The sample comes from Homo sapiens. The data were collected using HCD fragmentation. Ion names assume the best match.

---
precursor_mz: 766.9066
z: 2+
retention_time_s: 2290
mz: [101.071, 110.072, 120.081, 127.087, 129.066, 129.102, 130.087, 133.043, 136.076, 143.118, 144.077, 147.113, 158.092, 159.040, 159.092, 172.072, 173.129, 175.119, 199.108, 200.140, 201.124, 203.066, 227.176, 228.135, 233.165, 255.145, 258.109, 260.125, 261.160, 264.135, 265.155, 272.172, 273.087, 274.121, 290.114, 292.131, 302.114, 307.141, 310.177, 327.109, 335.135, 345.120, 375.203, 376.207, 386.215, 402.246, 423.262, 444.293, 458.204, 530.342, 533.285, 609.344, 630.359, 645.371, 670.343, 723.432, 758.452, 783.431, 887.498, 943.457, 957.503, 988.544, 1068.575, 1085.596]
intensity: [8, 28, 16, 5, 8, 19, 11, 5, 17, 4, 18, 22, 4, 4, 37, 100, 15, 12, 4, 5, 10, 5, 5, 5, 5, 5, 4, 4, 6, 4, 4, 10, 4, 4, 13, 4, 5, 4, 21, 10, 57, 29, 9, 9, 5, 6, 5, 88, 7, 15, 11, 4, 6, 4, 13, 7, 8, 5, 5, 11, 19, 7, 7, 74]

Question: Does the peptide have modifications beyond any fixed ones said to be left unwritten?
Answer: Yes, namely carbamylation on the N-terminus.

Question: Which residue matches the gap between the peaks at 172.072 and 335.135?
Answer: The interval measures 163.063 and matches tyrosine (Y), residue mass 163.063.

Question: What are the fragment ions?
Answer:
172.072 → b1
1085.596 → y9
335.135 → b2
147.113 → y1
129.102 → y1-H2O
144.077 → a1
136.076 → imm Y
530.342 → y4
130.087 → y1-NH3
101.071 → imm Q
758.452 → y6
1068.575 → y9-NH3
988.544 → y8
887.498 → y7
645.371 → y5
307.141 → a2

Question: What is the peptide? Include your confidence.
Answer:
#1 [+43.0058]-QYIPTELDQVRK	0.99

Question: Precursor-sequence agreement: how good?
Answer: The theoretical value, m/z 766.9070, yields a relative error of -0.5 ppm.

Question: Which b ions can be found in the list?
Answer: b1 and b2.

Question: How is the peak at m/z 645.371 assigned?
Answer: The peak at m/z 645.371 is the ion y5, which here means the last 5 residues (DQVRK), charge 1+.

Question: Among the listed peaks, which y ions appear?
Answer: y1, y4, y5, y6, y7, y8 and y9.